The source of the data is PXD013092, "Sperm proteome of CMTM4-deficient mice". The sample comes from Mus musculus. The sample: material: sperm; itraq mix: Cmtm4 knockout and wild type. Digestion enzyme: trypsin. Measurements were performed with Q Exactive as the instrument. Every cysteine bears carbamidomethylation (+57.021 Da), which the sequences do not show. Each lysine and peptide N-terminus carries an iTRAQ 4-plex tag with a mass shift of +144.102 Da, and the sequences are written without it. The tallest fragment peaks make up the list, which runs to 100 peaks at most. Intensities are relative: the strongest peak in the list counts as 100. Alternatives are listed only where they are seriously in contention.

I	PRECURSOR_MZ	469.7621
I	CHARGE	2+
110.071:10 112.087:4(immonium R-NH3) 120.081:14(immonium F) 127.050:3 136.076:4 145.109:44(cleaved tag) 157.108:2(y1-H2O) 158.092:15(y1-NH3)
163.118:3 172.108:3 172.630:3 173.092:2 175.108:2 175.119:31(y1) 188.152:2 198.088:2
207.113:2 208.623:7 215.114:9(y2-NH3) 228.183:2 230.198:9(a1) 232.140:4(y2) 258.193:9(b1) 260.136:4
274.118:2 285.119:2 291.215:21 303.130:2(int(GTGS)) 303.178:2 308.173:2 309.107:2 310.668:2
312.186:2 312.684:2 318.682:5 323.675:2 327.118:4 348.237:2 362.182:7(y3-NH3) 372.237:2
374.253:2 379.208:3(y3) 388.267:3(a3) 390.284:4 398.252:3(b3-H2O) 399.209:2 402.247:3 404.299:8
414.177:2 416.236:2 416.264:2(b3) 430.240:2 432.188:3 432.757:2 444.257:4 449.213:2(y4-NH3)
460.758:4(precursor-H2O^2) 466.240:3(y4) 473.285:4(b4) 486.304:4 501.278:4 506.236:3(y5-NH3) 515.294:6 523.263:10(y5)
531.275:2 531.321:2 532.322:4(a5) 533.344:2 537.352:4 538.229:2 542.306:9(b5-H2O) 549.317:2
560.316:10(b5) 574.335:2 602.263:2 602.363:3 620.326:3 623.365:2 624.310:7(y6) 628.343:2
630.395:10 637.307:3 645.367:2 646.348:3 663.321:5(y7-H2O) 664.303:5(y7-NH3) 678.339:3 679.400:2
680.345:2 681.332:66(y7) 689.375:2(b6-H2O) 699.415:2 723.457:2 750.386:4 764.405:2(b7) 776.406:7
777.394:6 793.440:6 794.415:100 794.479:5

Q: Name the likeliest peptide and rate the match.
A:
  LGTGSFGR, 0.99

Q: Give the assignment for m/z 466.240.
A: At m/z 466.240: y4, corresponding to the last 4 residues (SFGR), charge 1+.

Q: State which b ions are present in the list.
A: b1, b3, b4, b5 and b7.

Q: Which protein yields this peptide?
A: cAMP-dependent protein kinase catalytic subunit alpha (Prkaca, P05132), residues 50 to 57; it is shared, with other genes numbering 1.